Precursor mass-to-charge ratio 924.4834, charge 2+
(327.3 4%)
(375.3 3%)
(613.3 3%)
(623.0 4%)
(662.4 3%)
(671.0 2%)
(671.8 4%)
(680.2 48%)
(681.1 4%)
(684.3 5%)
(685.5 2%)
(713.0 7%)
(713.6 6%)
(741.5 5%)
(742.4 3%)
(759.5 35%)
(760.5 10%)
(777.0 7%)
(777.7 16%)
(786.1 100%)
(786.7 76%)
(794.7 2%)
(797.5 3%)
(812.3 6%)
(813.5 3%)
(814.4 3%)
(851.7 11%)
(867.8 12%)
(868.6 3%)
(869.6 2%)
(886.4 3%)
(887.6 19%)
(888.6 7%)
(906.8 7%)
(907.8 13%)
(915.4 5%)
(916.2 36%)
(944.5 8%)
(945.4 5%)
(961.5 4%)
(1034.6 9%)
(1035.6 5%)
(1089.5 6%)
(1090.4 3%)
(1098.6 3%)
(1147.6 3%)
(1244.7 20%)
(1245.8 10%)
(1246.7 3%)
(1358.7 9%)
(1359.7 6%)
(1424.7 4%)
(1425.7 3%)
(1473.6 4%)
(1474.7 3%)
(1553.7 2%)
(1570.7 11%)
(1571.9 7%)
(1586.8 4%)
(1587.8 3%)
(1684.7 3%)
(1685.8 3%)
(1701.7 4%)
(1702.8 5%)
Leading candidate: NYPDNPLFKPSSLLDK
Probability correct: 0.99
Also possible: -
Modified residues: none
Chemical formula: C85H130N20O26
Precursor error: +3.1 ppm
Share of listed intensity explained: 60%
Cleavages seen: 12 of 15
Measured neutral mass: 1846.952 Da
Order taken from the database: P3-D4, S11-L13
What each peak is:
* 375.3 = y3
* 662.4 = y6
* 759.5 = y7
* 887.6 = y8
* 1034.6 = y9
* 1147.6 = y10
* 1244.7 = y11
* 623.0 = y11^2
* 1358.7 = y12
* 680.2 = y12^2
* 1570.7 = y14
* 786.1 = y14^2
* 867.8 = y15^2
* 814.4 = b7
* 961.5 = b8
* 1089.5 = b9
* 1586.8 = b14
* 851.7 = b15^2
* 741.5 = y7-18
* 684.3 = b6-17
* 797.5 = b7-17
* 944.5 = b8-17
* 760.5 = y7 iso1
* 888.6 = y8 iso1
* 945.4 = b8-17 iso1
* 1035.6 = y9 iso1
* 1090.4 = b9 iso1
* 1245.8 = y11 iso1
* 1359.7 = y12 iso1
* 1571.9 = y14 iso1
* 1587.8 = b14 iso1

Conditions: Sample origin: Magallana gigas. Recorded for this sample: material: gill mitochondria. Protein cleavage by trypsin. Peptide fragmentation: CID. Expect fragment mass errors of up to 0.5 m/z.